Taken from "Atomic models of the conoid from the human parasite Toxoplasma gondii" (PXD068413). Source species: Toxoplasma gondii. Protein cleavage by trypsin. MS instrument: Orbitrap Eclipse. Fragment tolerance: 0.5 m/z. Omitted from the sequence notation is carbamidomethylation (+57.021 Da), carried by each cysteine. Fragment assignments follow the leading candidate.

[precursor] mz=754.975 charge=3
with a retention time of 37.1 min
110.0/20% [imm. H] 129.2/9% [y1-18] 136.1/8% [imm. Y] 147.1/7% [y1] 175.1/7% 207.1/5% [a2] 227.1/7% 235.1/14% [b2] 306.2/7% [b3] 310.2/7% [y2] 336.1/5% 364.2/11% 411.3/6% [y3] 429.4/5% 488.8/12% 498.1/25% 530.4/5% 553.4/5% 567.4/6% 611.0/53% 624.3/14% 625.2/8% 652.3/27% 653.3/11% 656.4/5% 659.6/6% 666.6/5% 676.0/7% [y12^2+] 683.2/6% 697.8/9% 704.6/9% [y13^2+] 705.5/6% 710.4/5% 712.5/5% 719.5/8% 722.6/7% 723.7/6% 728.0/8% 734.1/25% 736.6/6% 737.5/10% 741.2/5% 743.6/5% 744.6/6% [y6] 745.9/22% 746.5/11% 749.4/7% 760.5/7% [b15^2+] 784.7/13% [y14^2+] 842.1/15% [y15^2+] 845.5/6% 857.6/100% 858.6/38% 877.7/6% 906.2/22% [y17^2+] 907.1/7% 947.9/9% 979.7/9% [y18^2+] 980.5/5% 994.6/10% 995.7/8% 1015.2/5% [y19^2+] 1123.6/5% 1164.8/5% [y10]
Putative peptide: M(ox)SAM(ox)GADCGGEGPHEFSVTYK, 99%
Chemical formula: C93H139N25O35S3 | Calculated mass: 2261.9028 Da | Matched intensity: 24% | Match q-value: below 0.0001 | Precursor neutral mass: 2261.903 Da | Stretches of unproven order: M1-S2, G5-A6, G10-E11, G12-E15, F16-V18